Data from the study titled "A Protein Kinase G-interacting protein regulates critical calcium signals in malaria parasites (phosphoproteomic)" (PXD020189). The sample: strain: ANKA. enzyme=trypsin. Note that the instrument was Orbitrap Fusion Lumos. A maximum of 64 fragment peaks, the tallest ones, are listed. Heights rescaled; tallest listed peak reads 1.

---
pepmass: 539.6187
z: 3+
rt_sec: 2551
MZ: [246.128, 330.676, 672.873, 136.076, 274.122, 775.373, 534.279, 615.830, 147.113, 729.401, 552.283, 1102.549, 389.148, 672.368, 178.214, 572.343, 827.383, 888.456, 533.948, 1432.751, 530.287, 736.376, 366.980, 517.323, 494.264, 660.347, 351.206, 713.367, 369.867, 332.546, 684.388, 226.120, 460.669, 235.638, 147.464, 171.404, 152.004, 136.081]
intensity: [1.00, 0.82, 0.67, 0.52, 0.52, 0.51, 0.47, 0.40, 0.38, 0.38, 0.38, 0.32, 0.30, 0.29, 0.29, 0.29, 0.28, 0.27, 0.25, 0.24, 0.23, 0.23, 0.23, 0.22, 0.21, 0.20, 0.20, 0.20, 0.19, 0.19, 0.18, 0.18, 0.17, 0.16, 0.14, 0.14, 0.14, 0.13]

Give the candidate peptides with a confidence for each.
  C(cam)LIKDVIDNRNEK (confident)

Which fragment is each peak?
{"147.113": "y1", "246.128": "a2", "274.122": "b2", "330.676": "y5^2", "494.264": "y8^2", "533.948": "p-NH3^3", "534.279": "p-NH3^3 isotope", "615.830": "y10^2", "660.347": "y5", "672.368": "y11^2", "729.401": "b6", "775.373": "y6", "888.456": "y7", "1102.549": "y9"}

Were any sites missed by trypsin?
Yes, 2: after K4 and R10.